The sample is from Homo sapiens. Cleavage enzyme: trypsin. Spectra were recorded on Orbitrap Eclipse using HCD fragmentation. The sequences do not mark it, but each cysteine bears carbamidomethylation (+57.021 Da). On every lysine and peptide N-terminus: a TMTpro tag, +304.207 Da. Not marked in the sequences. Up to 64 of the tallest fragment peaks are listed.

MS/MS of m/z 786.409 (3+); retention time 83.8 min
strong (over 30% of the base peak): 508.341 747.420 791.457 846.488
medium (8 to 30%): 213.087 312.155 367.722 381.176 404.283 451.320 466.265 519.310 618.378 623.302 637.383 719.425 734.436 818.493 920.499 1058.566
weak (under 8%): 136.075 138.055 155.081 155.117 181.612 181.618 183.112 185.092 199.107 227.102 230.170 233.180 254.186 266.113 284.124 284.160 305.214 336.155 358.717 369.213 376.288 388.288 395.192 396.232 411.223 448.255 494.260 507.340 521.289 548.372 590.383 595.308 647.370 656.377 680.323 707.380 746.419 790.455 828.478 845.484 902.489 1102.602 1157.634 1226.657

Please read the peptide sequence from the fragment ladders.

In neutral form, the 3+ precursor at m/z 786.409 has a mass of 2356.205 Da.

y ladder as read from the C-terminus, with water plus a proton (19.018) as the base:
y1 451.320: +432.302 = K(+304.21)
y2 508.341: +57.021 = G
y3 637.383: +129.042 = E
y4 734.436: +97.053 = P
y5 791.457: +57.021 = G
y6 920.499: +129.042 = E
Going from the last y ion to the whole peptide (MH+): 1436.71 = a gap, left open

b series, read from the N-terminus, beginning at a proton (1.007):
b1 404.283: +403.276 = V with the terminal +304.21
b2 519.310: +115.027 = D
b3 618.378: +99.068 = V
b4 747.420: +129.042 = E
b5 846.488: +99.068 = V
b7 1058.566: +212.078 = perhaps D + P (order unknown)
b8 1157.634: +99.068 = V

Between the cleavages of b 1157.634 and y 920.499, by the precursor mass: 280.09 = a gap, left open

Combined: VDVEV[gap 212.078]V[gap 280.09]EGPEGK. These steps give only the mass of each gap.

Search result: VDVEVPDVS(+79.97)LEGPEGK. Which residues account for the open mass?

212.078: PD, 212.080 by calculation
280.09: S(+79.97)L, 280.082 by calculation
The whole peptide comes to 2356.206 Da, against 2356.205 measured.

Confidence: 99%
Annotated peaks:
ion	m/z
int(GP)	155.08
int(PD-CO)	185.09
int(PE-CO)	199.11
int(PD)	213.09
int(PE)	227.10
int(EGP-H2O)	266.11
int(EGP)	284.12
tag ion	305.21
int(VPD)	312.16
y4-H2O 2+	358.72
y4 2+	367.72
a1	376.29
y5 2+	396.23
b1	404.28
int(VPDV)	411.22
y1	451.32
y2	508.34
b2	519.31
a3	590.38
b3	618.38
y3	637.38
y11-H3PO4 2+	707.38
a4	719.43
y4	734.44
b4	747.42
y5	791.46
a5	818.49
b5-H2O	828.48
b5	846.49
y6-H2O	902.49
y6	920.50
b7	1058.57
y8-H3PO4	1102.60
b8	1157.63
b9-H3PO4	1226.66